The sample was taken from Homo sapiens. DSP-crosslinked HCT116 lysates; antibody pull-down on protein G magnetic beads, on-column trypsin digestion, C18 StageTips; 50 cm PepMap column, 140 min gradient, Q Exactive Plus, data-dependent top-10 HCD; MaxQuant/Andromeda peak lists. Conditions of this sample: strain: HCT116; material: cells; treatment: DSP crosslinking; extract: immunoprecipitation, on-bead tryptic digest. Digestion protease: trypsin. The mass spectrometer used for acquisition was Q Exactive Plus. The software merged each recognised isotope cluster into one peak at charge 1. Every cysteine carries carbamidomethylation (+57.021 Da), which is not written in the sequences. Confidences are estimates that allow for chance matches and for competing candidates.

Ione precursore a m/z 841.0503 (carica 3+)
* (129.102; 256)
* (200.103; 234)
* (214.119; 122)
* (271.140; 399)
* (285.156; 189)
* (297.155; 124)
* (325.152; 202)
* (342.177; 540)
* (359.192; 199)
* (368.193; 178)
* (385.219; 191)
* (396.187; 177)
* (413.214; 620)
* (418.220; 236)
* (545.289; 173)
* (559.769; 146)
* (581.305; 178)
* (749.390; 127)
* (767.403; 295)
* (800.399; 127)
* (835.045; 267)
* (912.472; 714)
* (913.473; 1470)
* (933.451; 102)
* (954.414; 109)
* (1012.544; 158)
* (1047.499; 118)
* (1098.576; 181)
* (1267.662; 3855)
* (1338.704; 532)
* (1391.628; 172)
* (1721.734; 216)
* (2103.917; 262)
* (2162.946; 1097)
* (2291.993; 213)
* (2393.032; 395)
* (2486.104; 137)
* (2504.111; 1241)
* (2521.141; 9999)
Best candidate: KTEPSAWSQDTGDANTNGKDWGR
Est. probability: 90%
Also possible: none found
Mods: none | Molecular formula: C105H157N33O40 | Calculated mass: 2520.1266 Da | From protein: Protein LYRIC (MTDH, Q86UE4) | Residues: 316-338 | Order taken from the database: P4-A6, S8-D10, T11-D13, T16-D20, W21-R23
Explained peaks:
* (129.102; 256) ?
* (200.103; 234) ?
* (214.119; 122) ?
* (271.140; 399) ?
* (285.156; 189) ?
* (297.155; 124) ?
* (325.152; 202) ?
* (342.177; 540) ?
* (359.192; 199) b3
* (368.193; 178) ?
* (385.219; 191) ?
* (396.187; 177) ?
* (413.214; 620) ?
* (418.220; 236) y3
* (545.289; 173) ?
* (559.769; 146) y10 2+
* (581.305; 178) ?
* (749.390; 127) ?
* (767.403; 295) ?
* (800.399; 127) b7
* (835.045; 267) parent-H2O 3+
* (912.472; 714) ?
* (913.473; 1470) ?
* (933.451; 102) y8
* (954.414; 109) y17 2+
* (1012.544; 158) ?
* (1047.499; 118) y9
* (1098.576; 181) ?
* (1267.662; 3855) ?
* (1338.704; 532) ?
* (1391.628; 172) y13
* (1721.734; 216) y16
* (2103.917; 262) b20
* (2162.946; 1097) y20
* (2291.993; 213) y21
* (2393.032; 395) y22
* (2486.104; 137) ?
* (2504.111; 1241) ?
* (2521.141; 9999) parent